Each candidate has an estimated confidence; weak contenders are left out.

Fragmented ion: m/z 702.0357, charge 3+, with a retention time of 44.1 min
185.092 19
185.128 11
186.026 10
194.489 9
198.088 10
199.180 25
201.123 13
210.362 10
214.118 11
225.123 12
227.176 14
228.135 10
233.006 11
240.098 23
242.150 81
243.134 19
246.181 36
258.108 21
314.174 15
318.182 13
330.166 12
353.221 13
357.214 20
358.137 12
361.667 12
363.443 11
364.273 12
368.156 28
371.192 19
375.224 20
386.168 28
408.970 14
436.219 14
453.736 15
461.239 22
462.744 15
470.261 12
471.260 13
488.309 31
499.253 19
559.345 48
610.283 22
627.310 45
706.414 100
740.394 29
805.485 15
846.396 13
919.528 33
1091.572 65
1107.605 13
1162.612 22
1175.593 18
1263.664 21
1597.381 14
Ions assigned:
m/z 706.414: y6
m/z 242.150: b2
m/z 1091.572: y10
m/z 559.345: y5
m/z 627.310: b5
m/z 246.181: y2
m/z 919.528: y8
m/z 488.309: y4
m/z 740.394: b6
m/z 368.156: int QEQ-18
m/z 386.168: int QEQ
m/z 240.098: int QE-18
m/z 461.239: int FALE
m/z 610.283: b5-17
m/z 1162.612: y11
m/z 1263.664: y12
m/z 258.108: int QE
m/z 357.214: y3-18
m/z 375.224: y3
m/z 371.192: b3
m/z 243.134: int LE
m/z 499.253: b4
m/z 805.485: y7
m/z 314.174: int ALE
m/z 318.182: int VFA
m/z 471.260: a4
m/z 358.137: int AGDN
m/z 225.123: b2-17
m/z 214.118: int NV
m/z 185.128: int AL
Proposed sequence: LQEQQLTTAGDNVFALEVK [high]
Calculated monoisotopic mass: 2103.0848 Da
Share of listed intensity explained: 73%
Neutral mass: 2103.085 Da
Order taken from the database: L1-Q2, G10-D11, V18-K19

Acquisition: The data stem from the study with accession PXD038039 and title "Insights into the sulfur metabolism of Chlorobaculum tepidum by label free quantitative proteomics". The sample originates from Chlorobaculum tepidum TLS. Experimental condition: material: extracellular sulfur globules; time: 20 hours post incubation. Digestion: trypsin. Ion dissociation was performed by HCD.